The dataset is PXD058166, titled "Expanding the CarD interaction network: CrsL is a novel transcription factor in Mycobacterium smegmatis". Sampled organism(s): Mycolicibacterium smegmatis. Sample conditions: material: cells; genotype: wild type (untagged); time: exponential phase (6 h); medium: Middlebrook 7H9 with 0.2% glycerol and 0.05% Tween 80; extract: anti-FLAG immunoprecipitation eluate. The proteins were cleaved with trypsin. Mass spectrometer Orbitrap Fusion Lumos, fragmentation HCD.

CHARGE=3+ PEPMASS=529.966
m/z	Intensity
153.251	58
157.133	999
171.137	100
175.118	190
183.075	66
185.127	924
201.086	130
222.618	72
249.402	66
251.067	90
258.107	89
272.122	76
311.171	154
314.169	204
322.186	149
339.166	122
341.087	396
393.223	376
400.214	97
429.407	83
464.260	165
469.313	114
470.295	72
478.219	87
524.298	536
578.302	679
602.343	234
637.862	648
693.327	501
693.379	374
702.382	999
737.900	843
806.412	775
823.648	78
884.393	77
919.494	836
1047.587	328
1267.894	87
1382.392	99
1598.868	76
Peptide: LAEAGVKLIDNAAFR [confident, 99%]
Modifications: none | Elemental formula: C71H118N20O21 | Calculated monoisotopic mass: 1586.8780 Da | Intensity explained: 85% | Bond coverage: 13 of 14 | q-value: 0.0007 | From protein: Geranylgeranyl reductase (MSMEI_0998, I7G7T9) | Location: 361-375 | Stretches of unproven order: G5-V6
What each peak is:
a2+	157.133
y1+	175.118
internal-AE-H2O	183.075
b2+	185.127
internal-AE	201.086
internal-EAG	258.107
internal-AEA	272.122
b3+	314.169
y2+	322.186
y3+	393.223
y4+	464.260
internal-KLID	470.295
y9++	524.298
y5+	578.302
y11++	602.343
y12++	637.862
y6+	693.327
y13-H2O++	693.379
y13++	702.382
y14++	737.900
y7+	806.412
y8+	919.494
y9+	1047.587